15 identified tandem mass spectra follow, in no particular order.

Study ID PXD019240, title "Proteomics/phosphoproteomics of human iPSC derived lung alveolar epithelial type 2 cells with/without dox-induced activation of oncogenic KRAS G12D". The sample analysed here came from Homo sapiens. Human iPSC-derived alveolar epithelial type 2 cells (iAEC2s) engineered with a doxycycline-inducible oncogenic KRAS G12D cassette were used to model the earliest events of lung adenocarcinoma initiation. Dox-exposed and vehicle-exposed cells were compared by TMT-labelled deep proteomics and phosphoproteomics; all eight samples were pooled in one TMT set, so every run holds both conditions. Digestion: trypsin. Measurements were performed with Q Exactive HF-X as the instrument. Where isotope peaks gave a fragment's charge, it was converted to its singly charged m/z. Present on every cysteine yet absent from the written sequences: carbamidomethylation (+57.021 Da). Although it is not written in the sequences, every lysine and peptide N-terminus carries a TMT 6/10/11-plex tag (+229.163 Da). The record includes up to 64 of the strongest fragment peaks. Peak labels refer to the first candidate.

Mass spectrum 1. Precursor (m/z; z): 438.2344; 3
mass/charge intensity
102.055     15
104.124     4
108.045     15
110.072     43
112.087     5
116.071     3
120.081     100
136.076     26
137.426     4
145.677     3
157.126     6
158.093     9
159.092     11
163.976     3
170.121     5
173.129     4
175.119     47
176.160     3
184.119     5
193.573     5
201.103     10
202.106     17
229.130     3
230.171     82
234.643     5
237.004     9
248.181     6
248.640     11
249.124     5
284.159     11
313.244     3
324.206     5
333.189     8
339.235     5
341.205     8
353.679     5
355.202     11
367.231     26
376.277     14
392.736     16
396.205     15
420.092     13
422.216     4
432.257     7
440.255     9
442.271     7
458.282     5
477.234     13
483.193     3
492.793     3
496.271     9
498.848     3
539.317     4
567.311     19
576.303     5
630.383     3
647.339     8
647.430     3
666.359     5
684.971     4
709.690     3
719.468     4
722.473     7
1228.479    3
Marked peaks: intact tag (230.171), y1 (175.119), Imm-Y (136.076), b2 (477.234), y1-NH3 (158.093), y3 (333.189), b4 (647.339), y4 (432.257), y6 (666.359), Imm-R-NH3 (112.087), b3 (576.303), y2-NH3 (229.130)
First choice: CSVAAYVSAR
Confidence: high, 98%
Intensity explained: 30%
Organism: Homo sapiens
Observed mass: 1311.681 Da

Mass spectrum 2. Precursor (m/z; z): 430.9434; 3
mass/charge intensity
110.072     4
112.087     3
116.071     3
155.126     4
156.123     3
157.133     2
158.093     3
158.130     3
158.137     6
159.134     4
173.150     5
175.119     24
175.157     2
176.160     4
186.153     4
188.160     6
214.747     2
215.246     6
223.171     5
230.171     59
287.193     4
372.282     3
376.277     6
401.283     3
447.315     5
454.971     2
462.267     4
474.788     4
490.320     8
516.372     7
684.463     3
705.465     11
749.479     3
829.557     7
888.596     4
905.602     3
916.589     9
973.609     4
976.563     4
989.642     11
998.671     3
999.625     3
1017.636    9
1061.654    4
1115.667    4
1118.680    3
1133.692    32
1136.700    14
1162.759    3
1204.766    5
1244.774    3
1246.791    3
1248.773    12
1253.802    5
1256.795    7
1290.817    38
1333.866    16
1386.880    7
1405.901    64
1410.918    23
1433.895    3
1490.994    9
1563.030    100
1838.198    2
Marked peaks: intact tag (230.171), precursor (1290.817), y1 (175.119), a5 (989.642), b5 (1017.636), b4 (916.589), b3 (829.557), y4 (462.267), y6²⁺ (474.788), a4 (888.596), y1-NH3 (158.093), Imm-R-NH3 (112.087), b5-H2O (999.625)
First choice: LKESTVR
Confidence: fairly high, 90%
Intensity explained: 28%
Organism: Homo sapiens
Observed mass: 1289.808 Da

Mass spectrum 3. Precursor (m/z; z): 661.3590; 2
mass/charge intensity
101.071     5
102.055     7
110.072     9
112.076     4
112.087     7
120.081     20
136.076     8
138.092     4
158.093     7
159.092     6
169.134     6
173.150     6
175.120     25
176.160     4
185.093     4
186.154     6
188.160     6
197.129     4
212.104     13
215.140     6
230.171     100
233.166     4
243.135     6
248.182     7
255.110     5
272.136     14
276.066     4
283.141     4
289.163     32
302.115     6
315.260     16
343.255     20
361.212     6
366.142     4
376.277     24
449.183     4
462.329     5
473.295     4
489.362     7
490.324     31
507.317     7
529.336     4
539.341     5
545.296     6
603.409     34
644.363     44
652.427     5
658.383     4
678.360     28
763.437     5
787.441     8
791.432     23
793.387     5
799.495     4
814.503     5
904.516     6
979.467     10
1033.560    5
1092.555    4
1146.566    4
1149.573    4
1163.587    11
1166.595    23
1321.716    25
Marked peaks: intact tag (230.171), b3 (644.363), y2 (289.163), y5 (678.360), precursor (1321.716), y1 (175.120), b4 (791.432), Imm-F (120.081), b1 (343.255), a1 (315.260), y2-NH3 (272.136), y7 (979.467), y1-NH3 (158.093), Imm-R-NH3 (112.087), Imm-E (102.055), b5 (904.516), Imm-W (159.092), y6 (793.387), b6 (1033.560), a4 (763.437), b2 (529.336), int WDF (449.183)
First choice: LWDFIENR
Confidence: high, 99%
Intensity explained: 56%
Organism: Homo sapiens
Observed mass: 1320.703 Da

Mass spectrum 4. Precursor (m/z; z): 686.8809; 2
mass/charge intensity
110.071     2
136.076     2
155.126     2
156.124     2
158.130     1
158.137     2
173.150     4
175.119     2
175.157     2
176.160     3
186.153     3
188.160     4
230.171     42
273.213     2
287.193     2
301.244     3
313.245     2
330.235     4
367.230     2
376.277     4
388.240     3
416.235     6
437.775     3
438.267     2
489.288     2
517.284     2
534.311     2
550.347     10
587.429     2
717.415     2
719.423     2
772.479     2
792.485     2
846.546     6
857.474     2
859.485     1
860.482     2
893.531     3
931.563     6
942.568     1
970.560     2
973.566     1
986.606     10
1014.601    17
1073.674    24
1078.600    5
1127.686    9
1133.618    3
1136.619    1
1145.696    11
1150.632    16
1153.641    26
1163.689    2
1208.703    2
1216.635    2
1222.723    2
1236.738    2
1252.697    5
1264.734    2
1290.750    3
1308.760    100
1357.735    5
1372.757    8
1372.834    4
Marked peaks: intact tag (230.171), b6-CH4SO (1014.601), b7-CH4SO (1127.686), precursor (1372.757), b5 (931.563), b2 (416.235), b6 (1078.600), b4²⁺ (437.775), a2 (388.240), y6-CH4SO (893.531), b3 (517.284), b1 (287.193), Imm-Y (136.076), a3 (489.288), y5-CH4SO (792.485)
First choice: GETKGM(ox)IY
Confidence: fairly high, 90%
Intensity explained: 27%
Organism: Homo sapiens
Observed mass: 1371.747 Da

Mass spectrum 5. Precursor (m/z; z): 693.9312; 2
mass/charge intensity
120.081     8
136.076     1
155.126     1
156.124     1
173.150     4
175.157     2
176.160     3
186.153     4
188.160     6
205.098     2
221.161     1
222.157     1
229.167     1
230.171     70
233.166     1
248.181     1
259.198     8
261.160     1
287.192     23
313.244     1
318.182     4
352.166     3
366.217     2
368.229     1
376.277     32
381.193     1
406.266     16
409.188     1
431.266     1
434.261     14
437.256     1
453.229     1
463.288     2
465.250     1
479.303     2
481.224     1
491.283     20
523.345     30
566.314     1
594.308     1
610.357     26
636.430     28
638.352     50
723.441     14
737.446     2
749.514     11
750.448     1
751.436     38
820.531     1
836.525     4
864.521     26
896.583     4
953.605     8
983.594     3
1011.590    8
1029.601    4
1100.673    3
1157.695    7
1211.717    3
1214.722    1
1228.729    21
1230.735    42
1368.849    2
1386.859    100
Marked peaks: precursor (1386.859), intact tag (230.171), b4 (638.352), b5 (751.436), y1 (376.277), y2 (523.345), y3 (636.430), a4 (610.357), b6 (864.521), b1 (287.192), b3 (491.283), a2 (406.266), a5 (723.441), b2 (434.261), y4 (749.514), Imm-F (120.081), y6 (953.605), b7 (1011.590), a1 (259.198), int GFI (318.182), y5 (896.583), a6 (836.525), a7 (983.594), y7 (1100.673), int FGF (352.166), a3 (463.288), int FG (205.098), int FI (261.160), int FI-CO (233.166), int FGFI (465.250), int GFIL (431.266)
First choice: GFGFILFK
Confidence: high, 99%
Intensity explained: 82%
Organism: Homo sapiens
Observed mass: 1385.848 Da

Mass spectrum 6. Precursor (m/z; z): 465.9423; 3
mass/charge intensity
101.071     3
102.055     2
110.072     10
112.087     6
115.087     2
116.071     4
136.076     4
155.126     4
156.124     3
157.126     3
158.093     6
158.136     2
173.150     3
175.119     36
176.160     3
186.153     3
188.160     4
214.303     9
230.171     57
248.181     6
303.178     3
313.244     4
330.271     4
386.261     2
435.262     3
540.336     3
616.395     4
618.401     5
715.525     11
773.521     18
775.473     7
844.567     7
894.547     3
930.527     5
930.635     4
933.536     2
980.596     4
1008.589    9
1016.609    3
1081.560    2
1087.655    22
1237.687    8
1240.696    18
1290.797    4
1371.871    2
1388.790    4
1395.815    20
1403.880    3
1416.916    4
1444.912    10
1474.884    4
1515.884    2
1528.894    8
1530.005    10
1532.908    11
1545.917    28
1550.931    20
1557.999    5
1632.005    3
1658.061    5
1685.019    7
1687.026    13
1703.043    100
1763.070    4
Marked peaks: intact tag (230.171), y1 (175.119), precursor (1395.815), b5 (1008.589), Imm-R-NH3 (112.087), y1-NH3 (158.093), Imm-Y (136.076), a5 (980.596), b4 (894.547)
First choice: KYGSNVNR
Confidence: fairly high, 90%
Intensity explained: 25%
Organism: Homo sapiens
Observed mass: 1394.805 Da

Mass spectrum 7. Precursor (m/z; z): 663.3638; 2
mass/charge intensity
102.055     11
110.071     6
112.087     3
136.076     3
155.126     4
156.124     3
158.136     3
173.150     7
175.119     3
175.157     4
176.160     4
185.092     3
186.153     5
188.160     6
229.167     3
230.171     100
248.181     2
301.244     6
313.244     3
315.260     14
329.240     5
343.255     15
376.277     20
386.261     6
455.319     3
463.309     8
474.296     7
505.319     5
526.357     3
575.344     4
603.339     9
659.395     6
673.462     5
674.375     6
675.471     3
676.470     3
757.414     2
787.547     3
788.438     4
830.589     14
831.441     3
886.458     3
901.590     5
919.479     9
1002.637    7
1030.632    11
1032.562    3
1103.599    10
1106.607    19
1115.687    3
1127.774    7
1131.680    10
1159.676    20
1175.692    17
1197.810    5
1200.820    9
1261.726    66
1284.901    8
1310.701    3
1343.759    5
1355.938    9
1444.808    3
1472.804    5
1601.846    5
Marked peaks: intact tag (230.171), y1 (376.277), b1 (343.255), a1 (315.260), Imm-E (102.055), y6-CH4SO (919.479), b3 (603.339), b2 (474.296), y4-CH4SO (659.395), b4 (674.375), y2 (505.319), y5-CH4SO (788.438), a3 (575.344), b6-CH4SO (886.458), b5-CH4SO (757.414)
First choice: IMEAM(ox)EK
Confidence: fairly high, 90%
Intensity explained: 38%
Organism: Homo sapiens
Observed mass: 1324.713 Da

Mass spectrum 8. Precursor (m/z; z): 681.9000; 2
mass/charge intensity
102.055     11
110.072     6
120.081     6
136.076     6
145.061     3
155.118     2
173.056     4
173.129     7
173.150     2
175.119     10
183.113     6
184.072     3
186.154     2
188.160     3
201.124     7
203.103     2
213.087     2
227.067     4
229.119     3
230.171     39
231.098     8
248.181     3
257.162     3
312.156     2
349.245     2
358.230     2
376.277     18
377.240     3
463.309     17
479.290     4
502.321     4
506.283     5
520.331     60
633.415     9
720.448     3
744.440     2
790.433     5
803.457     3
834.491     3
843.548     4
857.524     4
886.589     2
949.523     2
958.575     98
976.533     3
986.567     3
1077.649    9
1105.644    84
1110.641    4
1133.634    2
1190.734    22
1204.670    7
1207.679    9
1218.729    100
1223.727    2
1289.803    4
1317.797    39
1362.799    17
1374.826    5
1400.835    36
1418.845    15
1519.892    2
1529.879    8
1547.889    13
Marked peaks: intact tag (230.171), precursor (1362.799), Imm-E (102.055), y1 (175.119), Imm-F (120.081), b2 (506.283), b6 (790.433), y9 (857.524), b8 (976.533), b1 (377.240), y10 (986.567), y2-NH3 (257.162), a1 (349.245), y8 (744.440)
First choice: FELGGGVSIVR
Confidence: fairly high, 90%
Intensity explained: 14%
Organism: Homo sapiens
Observed mass: 1361.785 Da

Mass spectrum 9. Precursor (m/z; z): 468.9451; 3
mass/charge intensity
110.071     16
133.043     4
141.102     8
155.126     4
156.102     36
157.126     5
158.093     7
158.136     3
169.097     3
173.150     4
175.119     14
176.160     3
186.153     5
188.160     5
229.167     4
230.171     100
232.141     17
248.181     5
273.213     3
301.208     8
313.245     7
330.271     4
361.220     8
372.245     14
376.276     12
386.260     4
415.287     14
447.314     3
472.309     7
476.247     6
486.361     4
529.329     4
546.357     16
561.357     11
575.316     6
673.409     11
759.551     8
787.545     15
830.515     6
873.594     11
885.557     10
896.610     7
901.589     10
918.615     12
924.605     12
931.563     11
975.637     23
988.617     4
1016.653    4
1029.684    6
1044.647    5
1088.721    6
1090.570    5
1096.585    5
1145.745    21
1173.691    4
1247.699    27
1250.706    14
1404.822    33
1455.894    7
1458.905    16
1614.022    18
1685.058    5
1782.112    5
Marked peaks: intact tag (230.171), precursor (1404.822), y2 (232.141), y1 (175.119), b4 (931.563), y1-NH3 (158.093), b3 (830.515), y5 (575.316), b5 (1044.647), a5 (1016.653), b6 (1173.691)
First choice: NKETLEGR
Confidence: fairly high, 90%
Intensity explained: 30%
Organism: Homo sapiens
Observed mass: 1403.813 Da

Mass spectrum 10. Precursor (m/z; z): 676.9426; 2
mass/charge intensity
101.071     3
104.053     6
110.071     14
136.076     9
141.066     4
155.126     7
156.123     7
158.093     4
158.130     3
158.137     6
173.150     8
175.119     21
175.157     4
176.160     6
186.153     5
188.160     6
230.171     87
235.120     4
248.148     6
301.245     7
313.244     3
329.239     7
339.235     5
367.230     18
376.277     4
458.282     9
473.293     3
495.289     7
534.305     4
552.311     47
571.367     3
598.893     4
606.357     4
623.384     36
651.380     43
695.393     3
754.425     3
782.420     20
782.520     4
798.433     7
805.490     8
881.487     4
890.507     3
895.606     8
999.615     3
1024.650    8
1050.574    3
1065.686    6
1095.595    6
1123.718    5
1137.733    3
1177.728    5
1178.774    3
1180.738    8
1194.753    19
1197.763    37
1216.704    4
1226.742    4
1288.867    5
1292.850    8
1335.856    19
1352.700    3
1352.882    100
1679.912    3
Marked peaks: precursor (1352.882), intact tag (230.171), y1 (175.119), Imm-H (110.071), b2 (458.282), y5 (895.606), y6 (1024.650), b1 (329.239), a1 (301.245), b5 (1065.686), y1-NH3 (158.093), y4 (782.520), b3 (571.367), b6 (1178.774)
First choice: VEIHKLR
Confidence: fairly high, 90%
Intensity explained: 39%
Organism: Homo sapiens
Observed mass: 1351.871 Da

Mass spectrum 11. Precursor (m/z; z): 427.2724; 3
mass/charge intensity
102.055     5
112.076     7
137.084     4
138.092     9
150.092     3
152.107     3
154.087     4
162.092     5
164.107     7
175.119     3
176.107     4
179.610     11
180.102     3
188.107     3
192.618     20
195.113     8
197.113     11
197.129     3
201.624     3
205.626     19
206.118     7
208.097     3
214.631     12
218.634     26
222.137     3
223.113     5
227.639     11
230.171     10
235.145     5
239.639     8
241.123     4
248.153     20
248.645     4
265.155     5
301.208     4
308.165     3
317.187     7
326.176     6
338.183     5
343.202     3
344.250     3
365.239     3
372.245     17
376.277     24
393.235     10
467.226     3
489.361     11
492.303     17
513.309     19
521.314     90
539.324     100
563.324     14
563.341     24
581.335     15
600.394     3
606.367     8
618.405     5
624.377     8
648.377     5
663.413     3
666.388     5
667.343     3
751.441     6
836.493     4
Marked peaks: y1 (376.277), b3 (563.341), b2 (492.303), y2 (489.361), intact tag (230.171), b1 (393.235), y3 (618.405), Imm-E (102.055), a1 (365.239), y3-H2O (600.394)
First choice: YVAVELK
Confidence: fairly high, 90%
Intensity explained: 16%
Organism: Homo sapiens
Observed mass: 1278.795 Da

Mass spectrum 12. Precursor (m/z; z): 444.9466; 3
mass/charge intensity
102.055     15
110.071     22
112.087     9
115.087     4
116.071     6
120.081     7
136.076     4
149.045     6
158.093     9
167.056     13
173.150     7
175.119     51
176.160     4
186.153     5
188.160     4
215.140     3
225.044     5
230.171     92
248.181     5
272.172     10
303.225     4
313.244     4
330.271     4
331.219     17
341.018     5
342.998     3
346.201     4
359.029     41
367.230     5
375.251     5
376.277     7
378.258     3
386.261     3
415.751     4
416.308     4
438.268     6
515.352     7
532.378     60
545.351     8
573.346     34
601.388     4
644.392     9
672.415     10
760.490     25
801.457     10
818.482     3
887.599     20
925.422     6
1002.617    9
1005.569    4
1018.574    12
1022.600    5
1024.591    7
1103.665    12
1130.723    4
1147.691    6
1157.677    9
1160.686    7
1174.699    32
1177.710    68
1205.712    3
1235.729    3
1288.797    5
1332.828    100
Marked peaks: precursor (1332.828), intact tag (230.171), y2 (532.378), y1 (175.119), b3 (573.346), y4 (760.490), b1 (331.219), Imm-E (102.055), b4 (672.415), b5 (801.457), y6 (1002.617), y3-NH3 (644.392), y1-NH3 (158.093), Imm-R-NH3 (112.087), a3 (545.351), y2-NH3 (515.352), a1 (303.225), a2 (416.308)
First choice: TLEVEKR
Confidence: fairly high, 95%
Intensity explained: 54%
Organism: Homo sapiens
Observed mass: 1331.818 Da

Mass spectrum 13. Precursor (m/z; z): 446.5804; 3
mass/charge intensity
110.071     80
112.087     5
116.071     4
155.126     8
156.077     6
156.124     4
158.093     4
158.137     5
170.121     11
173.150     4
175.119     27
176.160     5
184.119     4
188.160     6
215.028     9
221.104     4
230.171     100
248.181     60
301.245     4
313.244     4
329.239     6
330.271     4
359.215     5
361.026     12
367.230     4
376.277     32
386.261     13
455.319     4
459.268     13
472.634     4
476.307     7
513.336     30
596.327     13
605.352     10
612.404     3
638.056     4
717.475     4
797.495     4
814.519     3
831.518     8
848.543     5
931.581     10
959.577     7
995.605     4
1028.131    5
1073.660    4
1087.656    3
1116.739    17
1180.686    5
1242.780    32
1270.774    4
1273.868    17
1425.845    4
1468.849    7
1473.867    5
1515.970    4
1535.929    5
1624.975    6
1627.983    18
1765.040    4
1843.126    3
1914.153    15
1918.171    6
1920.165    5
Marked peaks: intact tag (230.171), Imm-H (110.071), y1 (175.119), y4 (459.268), y5 (596.327), b3 (605.352), b2 (476.307), b1 (329.239), Imm-R-NH3 (112.087), y1-NH3 (158.093), a1 (301.245)
First choice: VFEHHGQVR
Confidence: high, 99%
Intensity explained: 37%
Observed mass: 1336.719 Da

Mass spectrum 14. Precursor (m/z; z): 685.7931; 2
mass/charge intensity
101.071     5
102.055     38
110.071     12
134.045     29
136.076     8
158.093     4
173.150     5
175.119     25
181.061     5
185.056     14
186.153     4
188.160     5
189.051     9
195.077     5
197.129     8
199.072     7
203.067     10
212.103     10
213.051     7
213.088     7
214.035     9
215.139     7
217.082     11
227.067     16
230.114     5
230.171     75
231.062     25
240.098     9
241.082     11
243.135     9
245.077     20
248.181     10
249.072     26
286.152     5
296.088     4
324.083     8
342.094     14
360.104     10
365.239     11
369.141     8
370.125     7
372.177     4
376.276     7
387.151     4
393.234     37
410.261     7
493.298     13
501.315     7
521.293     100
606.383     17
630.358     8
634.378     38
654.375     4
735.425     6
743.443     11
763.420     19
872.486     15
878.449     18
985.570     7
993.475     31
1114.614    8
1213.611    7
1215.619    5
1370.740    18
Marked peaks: b2 (521.293), intact tag (230.171), Imm-E (102.055), b3 (634.378), b1 (393.234), b6 (993.475), y1 (134.045), y2 (249.072), y2-H2O (231.062), int ED (245.077), b4 (763.420), b5 (878.449), a3 (606.383), int ED-H2O (227.067), a2 (493.298), a1 (365.239), int ED-CO (217.082), y3-H2O (360.104), int IE (243.135), Imm-Y (136.076), int IE-CO (215.139), a4 (735.425), Imm-Q (101.071)
First choice: YQIEDDEDD
Confidence: high, 99%
Intensity explained: 63%
Organism: Homo sapiens
Observed mass: 1369.572 Da

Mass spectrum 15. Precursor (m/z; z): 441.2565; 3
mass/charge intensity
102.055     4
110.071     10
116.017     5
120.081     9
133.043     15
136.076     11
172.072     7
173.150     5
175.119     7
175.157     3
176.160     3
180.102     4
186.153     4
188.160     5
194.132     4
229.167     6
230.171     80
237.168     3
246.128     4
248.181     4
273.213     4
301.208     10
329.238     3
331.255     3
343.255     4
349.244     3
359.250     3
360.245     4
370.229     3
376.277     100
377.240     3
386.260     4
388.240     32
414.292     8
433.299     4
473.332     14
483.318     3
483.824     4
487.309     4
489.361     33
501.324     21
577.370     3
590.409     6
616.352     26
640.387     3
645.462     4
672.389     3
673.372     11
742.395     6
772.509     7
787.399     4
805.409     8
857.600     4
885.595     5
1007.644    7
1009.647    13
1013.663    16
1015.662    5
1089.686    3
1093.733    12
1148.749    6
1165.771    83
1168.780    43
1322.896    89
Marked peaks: y1 (376.277), intact tag (230.171), y2 (489.361), b2 (388.240), b4 (616.352), b3 (501.324), Imm-C(cam) (133.043), a3 (473.332), b5 (673.372), b1 (301.208), a2 (360.245), a1 (273.213), b2-H2O (370.229), b3-H2O (483.318), y1-NH3 (359.250)
First choice: ASIDGCIK
Confidence: high, 99%
Intensity explained: 44%
Organism: Homo sapiens
Observed mass: 1320.748 Da